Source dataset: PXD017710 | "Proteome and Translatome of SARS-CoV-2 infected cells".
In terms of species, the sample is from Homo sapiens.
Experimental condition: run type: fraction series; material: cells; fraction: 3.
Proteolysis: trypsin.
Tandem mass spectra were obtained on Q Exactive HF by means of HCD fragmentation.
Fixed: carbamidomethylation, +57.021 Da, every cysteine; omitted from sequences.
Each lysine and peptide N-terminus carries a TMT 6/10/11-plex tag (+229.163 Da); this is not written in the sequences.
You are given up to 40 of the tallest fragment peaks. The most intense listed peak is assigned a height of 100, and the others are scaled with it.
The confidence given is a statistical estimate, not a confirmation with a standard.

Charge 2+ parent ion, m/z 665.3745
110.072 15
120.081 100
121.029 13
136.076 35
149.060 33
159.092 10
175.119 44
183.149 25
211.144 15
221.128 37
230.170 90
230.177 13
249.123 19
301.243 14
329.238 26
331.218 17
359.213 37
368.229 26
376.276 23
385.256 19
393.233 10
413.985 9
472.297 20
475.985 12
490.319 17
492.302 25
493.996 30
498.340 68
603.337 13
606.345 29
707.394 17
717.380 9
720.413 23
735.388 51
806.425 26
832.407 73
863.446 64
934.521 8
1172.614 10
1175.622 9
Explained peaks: 175.119 y1 +R; 385.256 y3 +PI; 498.340 y4 +I; 359.213 b1 +E; 472.297 b2 +I; 603.337 b3 +M; 717.380 b4 +N; 832.407 b5 +D; 368.229 y3-NH3; 331.218 a1; 230.170 cleaved tag
Best hit: EIMNDIPIR
Match confidence: 99%
Runners-up: -
Formula: C55[13C]4H101N14[15N]O17S
Calculated mass: 1328.7325 Da
Bond coverage: 7 of 8
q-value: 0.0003
Taxon: Homo sapiens
Precursor neutral mass: 1328.734 Da